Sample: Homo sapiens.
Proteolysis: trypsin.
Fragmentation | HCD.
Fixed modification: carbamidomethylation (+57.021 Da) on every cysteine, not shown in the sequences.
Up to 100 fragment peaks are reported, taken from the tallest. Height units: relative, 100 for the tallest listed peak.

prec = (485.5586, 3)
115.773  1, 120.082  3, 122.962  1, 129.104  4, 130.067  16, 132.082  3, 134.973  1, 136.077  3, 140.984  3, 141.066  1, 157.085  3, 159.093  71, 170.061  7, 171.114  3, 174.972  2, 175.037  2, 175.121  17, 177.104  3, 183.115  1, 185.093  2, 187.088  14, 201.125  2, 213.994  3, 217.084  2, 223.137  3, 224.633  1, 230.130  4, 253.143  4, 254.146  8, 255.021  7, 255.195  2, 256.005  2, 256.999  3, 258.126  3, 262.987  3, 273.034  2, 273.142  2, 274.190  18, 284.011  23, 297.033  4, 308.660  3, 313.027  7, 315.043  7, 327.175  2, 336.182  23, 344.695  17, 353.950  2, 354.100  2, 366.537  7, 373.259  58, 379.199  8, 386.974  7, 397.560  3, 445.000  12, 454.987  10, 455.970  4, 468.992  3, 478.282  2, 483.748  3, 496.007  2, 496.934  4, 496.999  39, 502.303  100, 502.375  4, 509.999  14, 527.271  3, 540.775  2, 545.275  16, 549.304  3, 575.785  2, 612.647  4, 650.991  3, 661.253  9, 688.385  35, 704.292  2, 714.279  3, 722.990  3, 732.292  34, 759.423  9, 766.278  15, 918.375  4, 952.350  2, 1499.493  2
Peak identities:
ion	m/z
y1	175.12
y2	274.19
y3	373.26
y4	502.30
y5	688.39
y5++	344.70
y6	759.42
b1	171.11
y5-NH3++	336.18
int(AW-CO)	230.13
int(AW)	258.13
imm. Y	136.08
imm. W	159.09
Putative IDs: {"[Acetyl]-KYSDCAWEVVR": 0.85}
Modified residues: acetylation on the N-terminus | Calculated monoisotopic mass: 1453.6660 Da | From protein: Interferon omega-1 (IFNW1, P05000) | Protein's organism: Homo sapiens | Precursor neutral mass: 1453.654 Da | Residues the ladder does not order: Y2-C5